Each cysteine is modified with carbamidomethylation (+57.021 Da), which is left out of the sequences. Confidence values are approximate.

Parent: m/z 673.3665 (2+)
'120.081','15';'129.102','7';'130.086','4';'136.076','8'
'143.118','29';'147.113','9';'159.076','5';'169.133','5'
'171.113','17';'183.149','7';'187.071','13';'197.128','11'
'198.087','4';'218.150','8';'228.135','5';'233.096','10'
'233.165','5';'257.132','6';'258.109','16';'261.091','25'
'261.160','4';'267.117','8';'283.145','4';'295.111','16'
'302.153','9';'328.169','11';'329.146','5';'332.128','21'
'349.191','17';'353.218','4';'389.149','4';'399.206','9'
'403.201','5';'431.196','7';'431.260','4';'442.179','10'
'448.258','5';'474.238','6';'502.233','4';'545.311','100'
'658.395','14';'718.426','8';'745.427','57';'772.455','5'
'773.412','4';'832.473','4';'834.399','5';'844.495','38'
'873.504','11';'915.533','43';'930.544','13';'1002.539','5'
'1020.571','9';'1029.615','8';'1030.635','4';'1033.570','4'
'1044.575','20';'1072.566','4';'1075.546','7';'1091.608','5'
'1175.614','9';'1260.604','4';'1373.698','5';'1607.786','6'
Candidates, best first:
  GIMEAVSIPVMAK (very strong, 99%)
Modifications: none
Elemental formula: C59H104N14O17S2
Calculated monoisotopic mass: 1344.7145 Da
Explained intensity: 66%
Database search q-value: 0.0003
Observed mass: 1344.718 Da
Order not shown by the fragments: G1-I2
Identified fragments: 129.102 y1-H2O | 130.086 y1-NH3 | 143.118 a2 | 147.113 y1 | 169.133 PV-CO internal | 171.113 b2 | 197.128 PV internal | 218.150 y2 | 233.096 ME-CO internal | 261.091 ME internal | 302.153 b3 | 328.169 PVM internal | 332.128 MEA internal | 349.191 y3 | 399.206 PVMA internal | 403.201 a4 | 431.196 b4 | 448.258 y4 | 474.238 a5 | 502.233 b5 | 545.311 y5 | 658.395 y6 | 745.427 y7 | 844.495 y8 | 915.533 y9 | 1044.575 y10 | 1175.614 y11

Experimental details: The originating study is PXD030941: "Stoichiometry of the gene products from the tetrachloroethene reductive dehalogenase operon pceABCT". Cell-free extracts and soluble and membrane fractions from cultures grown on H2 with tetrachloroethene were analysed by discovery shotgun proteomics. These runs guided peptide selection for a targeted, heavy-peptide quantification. Protease: trypsin. Instrument | Orbitrap Exploris 480.